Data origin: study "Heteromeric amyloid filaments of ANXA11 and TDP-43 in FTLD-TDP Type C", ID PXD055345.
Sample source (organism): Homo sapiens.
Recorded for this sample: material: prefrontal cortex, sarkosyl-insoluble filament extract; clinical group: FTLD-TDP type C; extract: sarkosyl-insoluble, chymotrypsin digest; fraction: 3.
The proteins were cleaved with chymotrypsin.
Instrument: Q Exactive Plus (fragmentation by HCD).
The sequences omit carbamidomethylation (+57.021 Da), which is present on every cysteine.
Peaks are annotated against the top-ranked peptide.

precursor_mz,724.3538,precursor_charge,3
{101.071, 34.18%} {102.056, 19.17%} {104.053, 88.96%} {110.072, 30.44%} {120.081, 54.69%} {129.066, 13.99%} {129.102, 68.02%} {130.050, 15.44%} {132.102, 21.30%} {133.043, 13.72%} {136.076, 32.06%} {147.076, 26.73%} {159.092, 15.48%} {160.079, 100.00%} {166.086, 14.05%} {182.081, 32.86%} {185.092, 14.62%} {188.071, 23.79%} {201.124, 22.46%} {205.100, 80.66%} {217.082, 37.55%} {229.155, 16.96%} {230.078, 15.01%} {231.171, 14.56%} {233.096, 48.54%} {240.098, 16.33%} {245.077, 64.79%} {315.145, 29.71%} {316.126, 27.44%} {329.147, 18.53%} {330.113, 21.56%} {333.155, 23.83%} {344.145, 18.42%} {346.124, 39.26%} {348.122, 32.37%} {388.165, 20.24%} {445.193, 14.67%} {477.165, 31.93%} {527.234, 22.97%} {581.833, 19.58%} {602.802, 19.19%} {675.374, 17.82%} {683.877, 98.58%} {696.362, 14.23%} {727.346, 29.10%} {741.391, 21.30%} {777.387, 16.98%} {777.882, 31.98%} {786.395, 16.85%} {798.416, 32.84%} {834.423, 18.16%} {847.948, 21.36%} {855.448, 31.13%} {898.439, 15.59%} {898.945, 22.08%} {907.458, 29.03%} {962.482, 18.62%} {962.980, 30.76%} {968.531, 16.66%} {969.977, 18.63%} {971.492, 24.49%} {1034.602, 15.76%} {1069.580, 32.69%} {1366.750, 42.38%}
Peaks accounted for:
y1 +W 205.100
y2 +Q 333.155
y4 +GH 527.234
y6 +SI 727.346
y7 +K 855.448
y8 +I 968.531
y9 +T 1069.580
y12 +PSL 1366.750
y12(2+) 683.877
y13(2+) +D 741.391
y14(2+) +N 798.416
y15(2+) +V 847.948
y17(2+) +DE 969.977
b2 +MT 233.096
b3 +D 348.122
b4 +E 477.165
y2-H2O 315.145
y2-NH3 316.126
b3-H2O 330.113
int PS 185.092
int SL 201.124
int TD 217.082
int ND 230.078
int DE 245.077
int VND 329.147
int DEV 344.145
int TDE 346.124
int TDEV 445.193
Imm-Q 101.071
Imm-E 102.056
Imm-M 104.053
Imm-H 110.072
Imm-W 159.092
Candidate: MTDEVNDPSLTIKSIGHQW
Match confidence: high, 99%
Mods: none
Calculated monoisotopic mass: 2170.0365 Da
Precursor error: +1.4 ppm
Explained intensity: 58%
Cleavages seen: 13 of 18
Taxon: Homo sapiens
Observed mass: 2170.040 Da
Stretches of unproven order: M1-T2, P8-L10, S14-I15, G16-H17